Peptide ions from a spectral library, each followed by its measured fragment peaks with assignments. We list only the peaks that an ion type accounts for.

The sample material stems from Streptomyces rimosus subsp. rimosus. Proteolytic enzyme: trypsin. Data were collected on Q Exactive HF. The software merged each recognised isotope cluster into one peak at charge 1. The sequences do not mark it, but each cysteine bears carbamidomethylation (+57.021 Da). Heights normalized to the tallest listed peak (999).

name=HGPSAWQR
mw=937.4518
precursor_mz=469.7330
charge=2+
|MZ|RA|label|
|:---|:---|:---|
|110.072|999|imm(H)|
|801.401|462|y7|
|195.088|460|b2|
|744.379|378|y6|
|938.458|342|precursor|
|70.066|168|imm(P)|
|175.119|147|y1|
|167.093|128|a2|
|647.328|48|y5|
|112.088|37|imm(R-NH3)|
|158.093|31|y1-NH3|
|84.045|26|imm(Q-NH3)|
|560.291|24|y4|
|784.368|21|y7-NH3|
Reliability: confident

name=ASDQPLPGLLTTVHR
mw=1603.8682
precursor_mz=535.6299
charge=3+
|MZ|RA|label|
|:---|:---|:---|
|993.588|999|y9|
|175.120|642|y1|
|613.344|365|y5|
|159.076|202|b2|
|726.430|187|y6|
|268.167|163|int LPG|
|512.298|150|y4|
|896.532|111|y8|
Reliability: confident

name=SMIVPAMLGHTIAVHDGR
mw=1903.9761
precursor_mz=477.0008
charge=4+
|MZ|RA|label|
|:---|:---|:---|
|191.085|999|a2|
|654.333|991|y6|
|1474.765|922|y14|
|232.141|699|y2|
|219.080|644|b2|
|868.466|575|y8|
|1377.709|548|y13|
|767.417|524|y7|
|1062.548|509|y10|
|175.119|441|y1|
|1005.524|290|y9|
|484.228|277|y4|
|583.296|271|y5|
Reliability: confident